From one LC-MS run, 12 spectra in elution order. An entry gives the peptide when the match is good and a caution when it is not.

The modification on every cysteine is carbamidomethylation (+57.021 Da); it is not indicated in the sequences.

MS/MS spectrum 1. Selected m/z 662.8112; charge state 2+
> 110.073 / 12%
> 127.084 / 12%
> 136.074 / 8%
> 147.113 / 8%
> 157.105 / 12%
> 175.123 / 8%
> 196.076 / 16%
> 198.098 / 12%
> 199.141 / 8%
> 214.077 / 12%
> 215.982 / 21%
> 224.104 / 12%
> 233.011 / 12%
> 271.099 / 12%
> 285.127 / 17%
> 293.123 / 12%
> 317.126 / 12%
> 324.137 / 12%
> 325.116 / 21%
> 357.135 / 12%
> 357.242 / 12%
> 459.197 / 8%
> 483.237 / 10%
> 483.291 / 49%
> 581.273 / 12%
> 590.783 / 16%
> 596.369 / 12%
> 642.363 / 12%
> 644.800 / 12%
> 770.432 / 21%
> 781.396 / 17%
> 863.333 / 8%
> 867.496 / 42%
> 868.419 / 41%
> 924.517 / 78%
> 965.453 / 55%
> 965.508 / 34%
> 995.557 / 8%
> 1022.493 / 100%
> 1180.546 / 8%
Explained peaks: 147.113 y1 +K | 581.273 y5 | 781.396 y7 +SL | 868.419 y8 +S | 965.453 y9 +P | 483.237 y9++ | 1022.493 y10 +G | 1180.546 y12 +SA | 590.783 y12++ | 483.291 y5-H3PO4 | 596.369 y6-H3PO4 | 770.432 y8-H3PO4 | 867.496 y9-H3PO4 | 924.517 y10-H3PO4 | 995.557 y11-H3PO4
Top candidate: GSSAGPSSLGS(ph)PLK (99%)
Mods: phosphorylation on S11

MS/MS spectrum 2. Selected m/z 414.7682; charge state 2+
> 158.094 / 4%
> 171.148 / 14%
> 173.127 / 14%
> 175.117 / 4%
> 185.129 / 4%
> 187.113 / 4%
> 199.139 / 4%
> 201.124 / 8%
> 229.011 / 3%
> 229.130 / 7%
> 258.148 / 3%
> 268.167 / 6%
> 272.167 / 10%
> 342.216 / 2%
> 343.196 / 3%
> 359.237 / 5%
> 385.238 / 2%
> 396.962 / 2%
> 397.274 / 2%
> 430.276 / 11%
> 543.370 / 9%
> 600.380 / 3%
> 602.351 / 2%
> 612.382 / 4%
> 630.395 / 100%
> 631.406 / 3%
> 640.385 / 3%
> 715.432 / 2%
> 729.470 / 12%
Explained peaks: 175.117 y1 +R | 359.237 y3 +IA | 430.276 y4 +A | 543.370 y5 +L | 630.395 y6 +S | 729.470 y7 +V | 158.094 y1-NH3 | 229.130 y2-NH3 | 342.216 y3-NH3 | 612.382 y6-H2O | 268.167 b3-H2O | 171.148 a2 | 173.127 internal-SL-CO | 185.129 internal-LA | 201.124 internal-SL
Top candidate: VVSLAIAR (99%)
Mods: none

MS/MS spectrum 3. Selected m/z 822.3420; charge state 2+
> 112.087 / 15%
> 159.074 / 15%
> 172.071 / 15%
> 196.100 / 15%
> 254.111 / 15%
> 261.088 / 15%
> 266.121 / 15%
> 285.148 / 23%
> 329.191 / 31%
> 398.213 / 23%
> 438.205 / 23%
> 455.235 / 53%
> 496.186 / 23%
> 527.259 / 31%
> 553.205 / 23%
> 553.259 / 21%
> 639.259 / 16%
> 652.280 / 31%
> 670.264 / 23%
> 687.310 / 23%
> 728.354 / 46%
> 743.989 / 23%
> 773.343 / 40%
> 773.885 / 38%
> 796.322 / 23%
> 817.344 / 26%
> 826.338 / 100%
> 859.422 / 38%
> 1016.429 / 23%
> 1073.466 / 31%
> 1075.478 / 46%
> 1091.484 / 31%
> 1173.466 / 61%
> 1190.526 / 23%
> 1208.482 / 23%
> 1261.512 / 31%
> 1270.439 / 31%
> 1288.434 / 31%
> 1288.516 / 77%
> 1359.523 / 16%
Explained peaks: 329.191 y3 +PGR | 496.186 y4 +S(ph) | 553.205 y5 +G | 652.280 y6 +V | 826.338 y8 +SS | 1173.466 y11 +SEM | 1359.523 y13 +AD | 172.071 b2 +GN | 1091.484 b11 | 398.213 y4-H3PO4 | 455.235 y5-H3PO4 | 728.354 y8-H3PO4 | 859.422 y9-H3PO4 | 1075.478 y11-H3PO4 | 1190.526 y12-H3PO4 | 670.264 b7-NH3 | 1073.466 b11-H2O | 773.343 precursor-H3PO4++ | 261.088 internal-EM | 112.087 R-NH3 immonium
Top candidate: GNLADSEMSSVGS(ph)PGR (99%)
Mods: phosphorylation on S13

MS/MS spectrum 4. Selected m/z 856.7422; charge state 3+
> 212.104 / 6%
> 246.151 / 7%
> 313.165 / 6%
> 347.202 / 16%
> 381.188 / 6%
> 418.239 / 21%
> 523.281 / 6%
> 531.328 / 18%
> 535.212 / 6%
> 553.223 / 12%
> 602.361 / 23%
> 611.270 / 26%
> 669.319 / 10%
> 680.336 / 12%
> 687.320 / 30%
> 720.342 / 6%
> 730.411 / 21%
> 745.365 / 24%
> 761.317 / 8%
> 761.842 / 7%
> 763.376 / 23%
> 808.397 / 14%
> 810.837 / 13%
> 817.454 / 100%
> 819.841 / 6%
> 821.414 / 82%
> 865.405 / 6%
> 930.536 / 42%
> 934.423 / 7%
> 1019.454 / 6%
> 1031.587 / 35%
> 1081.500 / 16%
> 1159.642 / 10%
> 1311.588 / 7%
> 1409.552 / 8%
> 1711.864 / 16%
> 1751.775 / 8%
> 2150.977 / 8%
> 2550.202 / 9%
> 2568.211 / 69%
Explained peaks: 347.202 y3 +TAR | 418.239 y4 +A | 531.328 y5 +L | 602.361 y6 +A | 730.411 y7 +Q | 817.454 y8 +S | 930.536 y9 +I | 1031.587 y10 +T | 1159.642 y11 +Q | 381.188 b4 | 680.336 b7 +GLE | 808.397 b9 +GA | 865.405 b10 +G | 1409.552 b14 | 819.841 b16++ +QT | 1751.775 b17 +I | 1019.454 b20++ +SQA | 2150.977 b21 +L | 934.423 b11-H3PO4 | 1081.500 b12-H3PO4 | 1311.588 b14-H3PO4 | 720.342 b15-H3PO4++ | 810.837 b16-H2O++ | 2568.211 precursor
Top candidate: VSGHGLEGAGS(ph)FTEQTISQALATAR (80%); VSGHGLEGAGSFT(ph)EQTISQALATAR (15%)
Localization is not certain.

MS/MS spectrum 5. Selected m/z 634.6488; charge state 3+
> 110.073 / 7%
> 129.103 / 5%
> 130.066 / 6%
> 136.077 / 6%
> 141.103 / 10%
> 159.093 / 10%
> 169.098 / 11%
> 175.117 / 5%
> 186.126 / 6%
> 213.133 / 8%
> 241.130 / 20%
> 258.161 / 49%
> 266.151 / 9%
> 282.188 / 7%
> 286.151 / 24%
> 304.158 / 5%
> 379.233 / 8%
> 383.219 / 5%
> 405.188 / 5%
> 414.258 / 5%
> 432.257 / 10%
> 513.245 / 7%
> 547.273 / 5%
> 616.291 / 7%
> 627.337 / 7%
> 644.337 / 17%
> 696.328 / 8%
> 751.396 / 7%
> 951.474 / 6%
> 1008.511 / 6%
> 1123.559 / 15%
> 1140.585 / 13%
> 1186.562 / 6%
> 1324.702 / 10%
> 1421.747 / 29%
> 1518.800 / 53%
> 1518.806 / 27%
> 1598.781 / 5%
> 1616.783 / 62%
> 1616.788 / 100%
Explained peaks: 432.257 y3 +REK | 644.337 y5 +PD | 1616.783 y14 | 129.103 y1-H2O | 130.066 y2-NH3++ | 1140.585 y10-H3PO4 | 627.337 y11-H3PO4++ | 1324.702 y12-H3PO4 | 1421.747 y13-H3PO4 | 1518.800 y14-H3PO4 | 1598.781 y14-H2O | 258.161 a2 | 951.474 precursor++ | 141.103 internal-PA-CO | 169.098 internal-PA | 266.151 internal-PPA | 286.151 internal-RE | 379.233 internal-PPAL | 159.093 W immonium
Top candidate: WVPPALPSSRS(ph)PDREK (70%); WVPPALPS(ph)SRSPDREK (15%); WVPPALPSS(ph)RSPDREK (10%)
Localization is not certain.

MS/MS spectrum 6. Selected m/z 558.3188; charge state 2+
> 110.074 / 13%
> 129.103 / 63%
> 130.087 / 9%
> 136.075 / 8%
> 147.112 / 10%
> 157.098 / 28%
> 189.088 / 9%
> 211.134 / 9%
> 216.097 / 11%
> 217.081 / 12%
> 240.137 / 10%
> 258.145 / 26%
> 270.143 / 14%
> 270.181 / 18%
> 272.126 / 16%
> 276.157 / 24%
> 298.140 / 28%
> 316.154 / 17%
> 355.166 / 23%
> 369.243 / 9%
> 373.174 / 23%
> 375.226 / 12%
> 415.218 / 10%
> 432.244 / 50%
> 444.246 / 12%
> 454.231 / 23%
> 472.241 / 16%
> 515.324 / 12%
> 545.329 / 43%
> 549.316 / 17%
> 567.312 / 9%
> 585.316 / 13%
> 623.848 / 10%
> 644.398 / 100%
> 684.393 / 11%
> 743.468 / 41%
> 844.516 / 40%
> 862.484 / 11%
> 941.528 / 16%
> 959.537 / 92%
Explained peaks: 147.112 y1 +K | 276.157 y2 +E | 375.226 y3 +V | 432.244 y4 +G | 545.329 y5 +L | 644.398 y6 +V | 743.468 y7 +V | 844.516 y8 +T | 959.537 y9 +D | 157.098 b2 +GV | 272.126 b3 +D | 373.174 b4 +T | 472.241 b5 +V | 684.393 b7 +VL | 130.087 y1-NH3 | 258.145 y2-H2O | 415.218 y4-NH3 | 941.528 y9-H2O | 355.166 b4-H2O | 454.231 b5-H2O | 129.103 a2 | 444.246 a5 | 549.316 precursor-H2O++ | 189.088 internal-DT-CO | 217.081 internal-DT | 270.181 internal-VLG | 298.140 internal-VDT-H2O | 316.154 internal-VDT
Top candidate: GVDTVVLGVEK (99%)
Mods: none

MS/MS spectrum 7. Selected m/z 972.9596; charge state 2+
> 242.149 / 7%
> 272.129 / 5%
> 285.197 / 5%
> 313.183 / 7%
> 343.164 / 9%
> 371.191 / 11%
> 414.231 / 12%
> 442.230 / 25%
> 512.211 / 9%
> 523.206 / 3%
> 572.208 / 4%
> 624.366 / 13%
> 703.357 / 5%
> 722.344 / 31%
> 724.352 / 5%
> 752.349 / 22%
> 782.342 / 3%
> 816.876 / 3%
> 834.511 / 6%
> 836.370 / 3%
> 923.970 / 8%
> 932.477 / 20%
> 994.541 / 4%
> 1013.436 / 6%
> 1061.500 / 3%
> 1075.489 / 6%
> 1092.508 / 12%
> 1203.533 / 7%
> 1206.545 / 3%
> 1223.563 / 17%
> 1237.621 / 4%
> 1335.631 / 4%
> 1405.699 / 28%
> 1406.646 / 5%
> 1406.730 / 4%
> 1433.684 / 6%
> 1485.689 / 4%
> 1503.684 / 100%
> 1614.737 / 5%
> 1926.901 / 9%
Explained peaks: 512.211 y4 | 722.344 y6 +PI | 932.477 y8 +PL | 1092.508 y9 +C | 1406.646 y12 +ANE | 1503.684 y13 +P | 752.349 y13++ | 816.876 y14++ +E | 242.149 b3 +VAA | 313.183 b4 +A | 442.230 b5 +E | 724.352 b8 +PAN | 1013.436 b10 +EC | 1223.563 b12 +PL | 1433.684 b14 +PI | 414.231 y4-H3PO4 | 624.366 y6-H3PO4 | 834.511 y8-H3PO4 | 994.541 y9-H3PO4 | 1075.489 y9-NH3 | 1203.533 y10-H2O | 1237.621 y11-H3PO4 | 1405.699 y13-H3PO4 | 1485.689 y13-H2O | 703.357 y13-H3PO4++ | 1614.737 y14-H2O | 836.370 b9-NH3 | 1206.545 b12-NH3 | 923.970 precursor-H3PO4++ | 572.208 internal-PANEC
Top candidate: VAAAEPANECPLPIS(ph)PTK (65%); VAAAEPANECPLPISPT(ph)K (30%)
Localization is not certain.

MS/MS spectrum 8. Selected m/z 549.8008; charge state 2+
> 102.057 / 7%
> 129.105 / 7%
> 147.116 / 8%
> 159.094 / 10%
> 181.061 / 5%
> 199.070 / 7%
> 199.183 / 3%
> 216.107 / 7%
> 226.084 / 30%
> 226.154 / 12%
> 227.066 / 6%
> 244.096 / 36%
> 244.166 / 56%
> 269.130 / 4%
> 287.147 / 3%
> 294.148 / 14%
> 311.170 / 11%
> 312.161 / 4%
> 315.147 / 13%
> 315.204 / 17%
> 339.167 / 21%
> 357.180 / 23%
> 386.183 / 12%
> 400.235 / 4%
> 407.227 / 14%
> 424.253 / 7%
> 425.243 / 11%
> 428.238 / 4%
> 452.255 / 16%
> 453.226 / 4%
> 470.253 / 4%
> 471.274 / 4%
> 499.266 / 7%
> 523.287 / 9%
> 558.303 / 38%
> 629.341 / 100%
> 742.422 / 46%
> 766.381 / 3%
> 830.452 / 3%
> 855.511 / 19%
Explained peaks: 147.116 y1 +K | 244.166 y2 +P | 315.204 y3 +A | 558.303 y5 +GW | 629.341 y6 +A | 742.422 y7 +I | 855.511 y8 +L | 244.096 b2 +EN | 357.180 b3 +L | 470.253 b4 +I | 226.154 y2-H2O | 226.084 b2-H2O | 227.066 b2-NH3 | 339.167 b3-H2O | 452.255 b4-H2O | 453.226 b4-NH3 | 523.287 b5-H2O | 766.381 b7-H2O | 102.057 a1 | 315.147 internal-AGW | 386.183 internal-AGWA | 159.094 W immonium
Top candidate: ENLIAGWAPK (99%)
Mods: none

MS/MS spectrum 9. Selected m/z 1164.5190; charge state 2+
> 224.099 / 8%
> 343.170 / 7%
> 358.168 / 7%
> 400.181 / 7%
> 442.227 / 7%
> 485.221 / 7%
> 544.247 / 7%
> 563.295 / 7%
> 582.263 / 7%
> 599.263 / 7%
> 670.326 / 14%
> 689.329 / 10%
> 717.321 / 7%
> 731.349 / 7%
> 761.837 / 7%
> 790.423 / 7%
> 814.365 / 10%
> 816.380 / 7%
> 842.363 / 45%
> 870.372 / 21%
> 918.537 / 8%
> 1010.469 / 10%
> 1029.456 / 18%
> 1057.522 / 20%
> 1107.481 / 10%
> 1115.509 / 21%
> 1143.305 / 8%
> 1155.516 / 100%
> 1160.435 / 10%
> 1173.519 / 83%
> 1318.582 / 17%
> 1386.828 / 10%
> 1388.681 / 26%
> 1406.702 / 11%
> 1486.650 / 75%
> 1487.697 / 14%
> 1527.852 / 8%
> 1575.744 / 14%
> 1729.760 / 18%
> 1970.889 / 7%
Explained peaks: 870.372 y8 | 1155.516 y11 +PTS | 1318.582 y12 +Y | 1486.650 y14 +PA | 1729.760 y16 +GW | 1970.889 y19 +PSG | 1029.456 y20++ +S | 358.168 b4 | 842.363 b9 | 1010.469 b11 +PA | 1173.519 b12 +Y | 1057.522 y11-H3PO4 | 1388.681 y14-H3PO4 | 816.380 y16-H3PO4++ | 582.263 b7-NH3
Top candidate: AQASPSGGWPAYPTSPAAYGS(ph)PK (85%)
Mods: phosphorylation on S21

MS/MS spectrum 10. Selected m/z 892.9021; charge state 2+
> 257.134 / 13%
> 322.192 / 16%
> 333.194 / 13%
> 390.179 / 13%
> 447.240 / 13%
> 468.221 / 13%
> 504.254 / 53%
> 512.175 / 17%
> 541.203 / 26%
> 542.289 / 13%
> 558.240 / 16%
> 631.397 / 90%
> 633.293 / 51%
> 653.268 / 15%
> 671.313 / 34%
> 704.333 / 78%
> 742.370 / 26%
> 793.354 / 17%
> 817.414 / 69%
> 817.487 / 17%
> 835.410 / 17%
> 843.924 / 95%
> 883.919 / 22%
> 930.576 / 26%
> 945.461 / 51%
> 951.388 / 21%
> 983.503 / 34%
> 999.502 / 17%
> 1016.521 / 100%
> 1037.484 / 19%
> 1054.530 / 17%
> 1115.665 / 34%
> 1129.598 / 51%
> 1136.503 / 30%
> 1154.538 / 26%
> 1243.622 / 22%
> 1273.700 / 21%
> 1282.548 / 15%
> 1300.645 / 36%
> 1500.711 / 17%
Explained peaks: 447.240 y5 | 504.254 y6 +G | 633.293 y7 +E | 704.333 y8 +A | 817.414 y9 +L | 945.461 y10 +Q | 1016.521 y11 +A | 1129.598 y12 +L | 1243.622 y13 +N | 1300.645 y14 +G | 999.502 y11-NH3 | 1500.711 y16-H3PO4 | 558.240 b6-H3PO4 | 671.313 b7-H3PO4 | 742.370 b8-H3PO4 | 983.503 b10-H3PO4 | 1054.530 b11-H3PO4 | 843.924 precursor-H3PO4++
Top candidate: SVS(ph)MGNLAQLAEGSGGAR (60%); S(ph)VSMGNLAQLAEGSGGAR (40%)
Localization is not certain.

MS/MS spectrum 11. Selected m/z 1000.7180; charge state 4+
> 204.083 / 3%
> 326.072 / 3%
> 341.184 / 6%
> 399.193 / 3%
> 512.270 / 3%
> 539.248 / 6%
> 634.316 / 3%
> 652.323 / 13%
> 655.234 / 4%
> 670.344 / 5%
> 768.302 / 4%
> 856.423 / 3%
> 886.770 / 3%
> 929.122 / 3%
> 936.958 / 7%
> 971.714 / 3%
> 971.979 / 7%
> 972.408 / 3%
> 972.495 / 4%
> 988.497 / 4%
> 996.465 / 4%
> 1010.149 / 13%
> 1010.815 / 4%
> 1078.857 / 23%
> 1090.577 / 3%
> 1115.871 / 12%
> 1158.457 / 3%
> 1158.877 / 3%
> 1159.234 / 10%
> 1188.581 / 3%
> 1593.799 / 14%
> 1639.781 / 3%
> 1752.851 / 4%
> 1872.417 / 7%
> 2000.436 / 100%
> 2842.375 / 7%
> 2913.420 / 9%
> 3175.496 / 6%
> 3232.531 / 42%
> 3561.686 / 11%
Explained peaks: 1593.799 y15 | 988.497 y19++ | 929.122 y27+++ | 2842.375 y28 +G | 2913.420 y29 +A | 1010.149 y30+++ +D | 3175.496 y31 +F | 3232.531 y32 +G | 1115.871 y33+++ +L | 1158.877 y34+++ +E | 3561.686 y35 +S | 326.072 b3 +ASS(ph) | 655.234 b6 +LSE | 972.408 b9 +LGF | 1158.457 b11 +DA | 1090.577 y10-NH3 | 1872.417 y37-H3PO4++ | 341.184 b4-H3PO4 | 670.344 b7-H3PO4 | 996.465 precursor-NH3++++
Top candidate: ASS(ph)LSELGFDAGGASSGFFRPVADGCPATPTSSAVPHRR (50%); AS(ph)SLSELGFDAGGASSGFFRPVADGCPATPTSSAVPHRR (40%)
Localization is not certain.

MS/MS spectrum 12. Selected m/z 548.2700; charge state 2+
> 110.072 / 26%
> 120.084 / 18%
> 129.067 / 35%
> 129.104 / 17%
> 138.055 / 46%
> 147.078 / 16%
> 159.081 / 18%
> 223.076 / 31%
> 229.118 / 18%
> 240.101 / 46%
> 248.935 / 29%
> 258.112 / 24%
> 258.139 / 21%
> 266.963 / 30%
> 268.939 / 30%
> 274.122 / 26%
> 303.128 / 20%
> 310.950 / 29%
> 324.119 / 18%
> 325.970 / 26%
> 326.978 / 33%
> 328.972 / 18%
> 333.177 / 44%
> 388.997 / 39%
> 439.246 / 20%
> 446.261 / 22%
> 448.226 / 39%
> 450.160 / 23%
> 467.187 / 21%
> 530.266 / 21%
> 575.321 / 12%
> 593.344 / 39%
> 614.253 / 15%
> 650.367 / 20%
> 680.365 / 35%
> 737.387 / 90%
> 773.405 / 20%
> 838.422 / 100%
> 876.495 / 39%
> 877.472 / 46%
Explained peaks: 333.177 y3 +GEK | 446.261 y4 +L | 680.365 y6 +SF | 737.387 y7 +G | 838.422 y8 +T | 258.112 b2 +EQ | 129.104 y1-H2O | 575.321 y5-H2O | 240.101 b2-H2O | 120.084 F immonium
Top candidate: EQTGSFLGEK (99%)
Mods: none

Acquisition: The sample: organism: Hordeum vulgare; strain: Golden Promise; material: embryo; extract: phosphopeptide enrichment (HAMMOC, titania). Protease: trypsin. MS used: TripleTOF 5600.